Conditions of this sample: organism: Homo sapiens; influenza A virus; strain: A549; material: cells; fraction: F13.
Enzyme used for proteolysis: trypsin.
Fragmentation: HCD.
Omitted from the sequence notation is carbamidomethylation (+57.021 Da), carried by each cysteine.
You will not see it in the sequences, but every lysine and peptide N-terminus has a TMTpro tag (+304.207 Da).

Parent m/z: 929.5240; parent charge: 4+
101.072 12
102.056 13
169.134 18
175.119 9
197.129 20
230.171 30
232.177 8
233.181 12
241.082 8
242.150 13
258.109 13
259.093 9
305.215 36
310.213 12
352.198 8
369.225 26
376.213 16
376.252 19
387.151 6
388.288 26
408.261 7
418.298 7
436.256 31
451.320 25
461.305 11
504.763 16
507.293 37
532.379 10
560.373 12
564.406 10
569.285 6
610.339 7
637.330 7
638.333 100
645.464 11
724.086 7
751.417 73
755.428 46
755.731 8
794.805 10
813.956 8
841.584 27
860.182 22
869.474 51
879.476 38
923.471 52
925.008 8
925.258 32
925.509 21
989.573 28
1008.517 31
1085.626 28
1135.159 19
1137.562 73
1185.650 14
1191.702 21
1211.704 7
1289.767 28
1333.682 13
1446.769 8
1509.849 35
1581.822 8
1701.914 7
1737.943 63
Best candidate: MAMLQEEPVIVKPMPGKPNTQNPPR
Conf.: 0.99
Modified residues: only the fixed ones
Chemical formula: C146[13C]21H279N37[15N]6O44S3
Mass error: +1.7 ppm
Explained intensity: 81%
Cleavages seen: 15 of 24
Protein match: Transport and Golgi organization protein 1 homolog (MIA3, Q5JRA6)
Precursor neutral mass: 3714.067 Da
Stretches of unproven order: P8-V9, P13-M14, P15-K17, P18-N22
Fragment annotation: 101.072 -> imm. Q, 102.056 -> imm. E, 169.134 -> internal PV-CO, 175.119 -> y1, 197.129 -> internal PV, 241.082 -> internal EE-H2O, 242.150 -> internal LQ, 258.109 -> internal QE, 259.093 -> internal EE, 305.215 -> tag ion, 310.213 -> internal PVI, 352.198 -> y3-NH3, 369.225 -> y3, 387.151 -> internal QEE, 408.261 -> a1, 436.256 -> b1, 507.293 -> b2, 532.379 -> internal VK, 610.339 -> a3, 638.333 -> b3, 645.464 -> internal IVK, 724.086 -> y14+++, 751.417 -> b4, 755.428 -> y11++, 794.805 -> y16+++, 841.584 -> internal PVIVK, 860.182 -> y18+++, 869.474 -> y13++, 879.476 -> b5, 923.471 -> y8, 925.258 -> p-NH3++++, 925.509 -> p-NH3++++ iso1, 989.573 -> b12++, 1008.517 -> b6, 1085.626 -> y14++, 1135.159 -> y15++, 1137.562 -> b7, 1191.702 -> y16++, 1289.767 -> y18++, 1333.682 -> b9, 1446.769 -> b10, 1509.849 -> y11, 1737.943 -> y13